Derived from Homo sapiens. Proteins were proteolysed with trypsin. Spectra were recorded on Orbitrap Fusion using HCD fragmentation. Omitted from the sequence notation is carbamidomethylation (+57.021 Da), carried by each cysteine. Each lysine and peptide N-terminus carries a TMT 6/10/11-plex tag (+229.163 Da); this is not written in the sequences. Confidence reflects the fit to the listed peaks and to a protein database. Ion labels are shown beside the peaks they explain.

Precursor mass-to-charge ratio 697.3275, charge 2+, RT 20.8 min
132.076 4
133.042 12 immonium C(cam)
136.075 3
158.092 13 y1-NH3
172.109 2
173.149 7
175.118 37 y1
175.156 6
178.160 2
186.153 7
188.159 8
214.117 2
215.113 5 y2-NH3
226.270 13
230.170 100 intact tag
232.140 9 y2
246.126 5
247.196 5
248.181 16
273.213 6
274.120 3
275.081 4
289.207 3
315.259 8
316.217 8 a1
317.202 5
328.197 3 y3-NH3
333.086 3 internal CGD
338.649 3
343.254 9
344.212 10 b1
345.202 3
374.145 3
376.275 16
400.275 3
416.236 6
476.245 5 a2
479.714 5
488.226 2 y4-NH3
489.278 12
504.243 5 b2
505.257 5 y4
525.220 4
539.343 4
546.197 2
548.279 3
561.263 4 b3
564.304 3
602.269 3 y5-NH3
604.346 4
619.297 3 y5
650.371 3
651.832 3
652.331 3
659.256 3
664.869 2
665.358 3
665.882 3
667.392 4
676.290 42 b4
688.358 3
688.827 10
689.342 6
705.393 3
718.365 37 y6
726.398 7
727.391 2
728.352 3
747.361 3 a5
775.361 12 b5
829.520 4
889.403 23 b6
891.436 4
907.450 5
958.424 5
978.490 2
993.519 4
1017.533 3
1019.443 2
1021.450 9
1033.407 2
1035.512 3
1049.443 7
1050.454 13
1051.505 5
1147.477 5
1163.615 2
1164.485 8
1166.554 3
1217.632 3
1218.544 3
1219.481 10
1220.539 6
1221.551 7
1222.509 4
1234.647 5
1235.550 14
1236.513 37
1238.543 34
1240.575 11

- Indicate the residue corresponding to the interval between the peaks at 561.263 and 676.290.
  The peaks are 115.027 apart, matching aspartate (D) with residue mass 115.027.

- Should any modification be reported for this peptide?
  Negative.

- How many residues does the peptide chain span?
  Residues: 10.

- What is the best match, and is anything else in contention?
  NCGDVNCIGR
Estimated confidence: 99%

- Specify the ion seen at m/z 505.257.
  Assignment for m/z 505.257: y4, i.e. the last 4 residues (CIGR), charge 1+.

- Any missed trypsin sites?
  Zero missed sites.

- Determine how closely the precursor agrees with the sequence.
  Since the calculated m/z is 697.3293, the error works out to -2.6 ppm.